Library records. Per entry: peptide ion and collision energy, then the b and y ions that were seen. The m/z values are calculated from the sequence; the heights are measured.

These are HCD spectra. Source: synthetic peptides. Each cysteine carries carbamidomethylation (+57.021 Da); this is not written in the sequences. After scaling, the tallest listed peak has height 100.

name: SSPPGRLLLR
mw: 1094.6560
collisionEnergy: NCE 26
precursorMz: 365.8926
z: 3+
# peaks
175.0713[9] (b2)
175.1190[5] (y1)
364.2505[2] (y6²⁺)
412.7769[66] (y7²⁺)
461.3033[100] (y8²⁺)
504.8193[3] (y9²⁺)
514.3712[1] (y4)

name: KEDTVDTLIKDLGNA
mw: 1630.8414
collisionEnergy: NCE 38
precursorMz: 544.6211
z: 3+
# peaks
204.0979[17] (y2)
258.1448[21] (b2)
261.1194[6] (y3)
373.1718[35] (b3)
395.1849[6] (b7²⁺)
451.7269[6] (b8²⁺)
474.2195[54] (b4)
530.2877[8] (y10²⁺)
572.3164[12] (b10²⁺)
573.2878[71] (b5)
617.3253[52] (y6)
629.8299[29] (b11²⁺)
686.3719[17] (b12²⁺)
688.3148[100] (b6)
730.4094[44] (y7)
789.3625[71] (b7)
902.4465[48] (b8)
1015.5306[29] (b9)

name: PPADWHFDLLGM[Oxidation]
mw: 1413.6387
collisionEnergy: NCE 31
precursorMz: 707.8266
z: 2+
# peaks
166.0532[34] (y1)
195.1128[1] (b2)
223.0747[64] (y2)
266.1499[1] (b3)
336.1588[18] (y3)
352.6612[3] (b6²⁺)
381.1768[10] (b4)
426.1954[4] (b7²⁺)
449.2428[4] (y4)
483.7089[100] (b8²⁺)
540.2509[77] (b9²⁺)
564.2698[2] (y5)
567.2562[3] (b5)
596.7929[11] (b10²⁺)
625.3036[11] (b11²⁺)
659.3002[4] (y11²⁺)
704.3151[10] (b6)
711.3382[2] (y6)
848.3971[2] (y7)
851.3835[5] (b7)
966.4105[11] (b8)
1034.4764[2] (y8)
1079.4945[14] (b9)
1192.5786[13] (b10)
1249.6000[6] (b11)
1317.5933[3] (y11)

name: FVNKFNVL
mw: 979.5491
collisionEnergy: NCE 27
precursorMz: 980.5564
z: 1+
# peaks
247.1441[12] (b2)
361.1870[26] (b3)
489.2820[39] (b4)
620.3766[16] (y5)
636.3504[53] (b5)
734.4196[20] (y6)
750.3933[37] (b6)
849.4617[100] (b7)

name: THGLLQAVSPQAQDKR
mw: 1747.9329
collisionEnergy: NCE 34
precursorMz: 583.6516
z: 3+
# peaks
175.1190[34] (y1)
239.1139[33] (b2)
296.1353[15] (b3)
303.2139[71] (y2)
309.1719[3] (y5²⁺)
325.6847[13] (b6²⁺)
361.2032[14] (b7²⁺)
373.2012[2] (y6²⁺)
409.2194[19] (b4)
418.2408[4] (y3)
421.7276[54] (y7²⁺)
454.2534[7] (b9²⁺)
465.2436[24] (y8²⁺)
522.3035[22] (b5)
546.2994[15] (y4)
550.2964[7] (y10²⁺)
614.3256[2] (y11²⁺)
617.3365[45] (y5)
650.3621[34] (b6)
670.8677[3] (y12²⁺)
721.3992[73] (b7)
745.3951[25] (y6)
755.9205[5] (y14²⁺)
820.4676[15] (b8)
824.4499[2] (y15²⁺)
842.4479[100] (y7)
907.4996[6] (b9)
929.4799[71] (y8)
1028.5483[15] (y9)
1099.5854[14] (y10)

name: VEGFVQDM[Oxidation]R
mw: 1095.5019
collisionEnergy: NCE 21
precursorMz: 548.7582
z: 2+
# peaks
175.1190[3] (y1)
229.1183[66] (b2)
286.1397[13] (b3)
322.1544[6] (y2)
332.6578[3] (y5²⁺)
433.2082[21] (b4)
434.7027[19] (y7²⁺)
437.1813[16] (y3)
499.2240[19] (y8²⁺)
532.2766[12] (b5)
565.2399[42] (y4)
660.3351[4] (b6)
664.3083[46] (y5)
775.3621[4] (b7)
811.3767[10] (y6)
868.3982[100] (y7)
997.4407[6] (y8)

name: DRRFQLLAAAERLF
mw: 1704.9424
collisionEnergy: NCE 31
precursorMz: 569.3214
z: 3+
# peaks
214.6219[26] (b3²⁺)
288.1561[16] (b4²⁺)
352.1854[26] (b5²⁺)
408.7274[21] (b6²⁺)
465.2694[32] (b7²⁺)
500.7880[21] (b8²⁺)
536.3065[32] (b9²⁺)
564.3140[47] (y4)
575.3049[5] (b4)
635.3511[21] (y5)
706.3882[53] (y6)
717.9144[11] (y12²⁺)
777.4254[100] (y7)
890.5094[37] (y8)
1003.5935[11] (y9)